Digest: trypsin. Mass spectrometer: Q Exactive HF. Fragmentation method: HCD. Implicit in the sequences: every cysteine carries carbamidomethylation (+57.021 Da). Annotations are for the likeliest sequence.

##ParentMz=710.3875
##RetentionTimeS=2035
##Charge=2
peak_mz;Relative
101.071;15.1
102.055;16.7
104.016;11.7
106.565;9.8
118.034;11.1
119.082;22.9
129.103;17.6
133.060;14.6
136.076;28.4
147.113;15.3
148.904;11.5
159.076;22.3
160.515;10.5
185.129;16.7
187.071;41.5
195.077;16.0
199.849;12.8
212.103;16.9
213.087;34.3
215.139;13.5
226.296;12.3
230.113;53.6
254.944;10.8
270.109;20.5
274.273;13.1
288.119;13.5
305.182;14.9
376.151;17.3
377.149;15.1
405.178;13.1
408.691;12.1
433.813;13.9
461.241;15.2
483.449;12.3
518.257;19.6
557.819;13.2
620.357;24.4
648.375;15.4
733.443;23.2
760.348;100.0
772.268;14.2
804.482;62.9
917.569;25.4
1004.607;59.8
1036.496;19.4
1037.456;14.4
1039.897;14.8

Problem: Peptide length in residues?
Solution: It contains 14 residues.

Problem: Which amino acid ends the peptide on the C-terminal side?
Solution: Lysine, symbol K.

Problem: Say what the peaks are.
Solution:
  101.071 imm. Q
  102.055 imm. E
  129.103 y1-H2O
  147.113 y1
  159.076 a2
  187.071 b2
  270.109 b3-H2O
  288.119 b3
  305.182 y3
  557.819 y11-H2O++
  620.357 y6
  733.443 y7
  804.482 y8
  917.569 y9
  1004.607 y10

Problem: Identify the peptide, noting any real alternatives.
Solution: GETQSLAITTLGTK
Estimated probability: 99%

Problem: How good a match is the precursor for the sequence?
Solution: By calculation the m/z is 710.3881, which means an error of -0.9 ppm.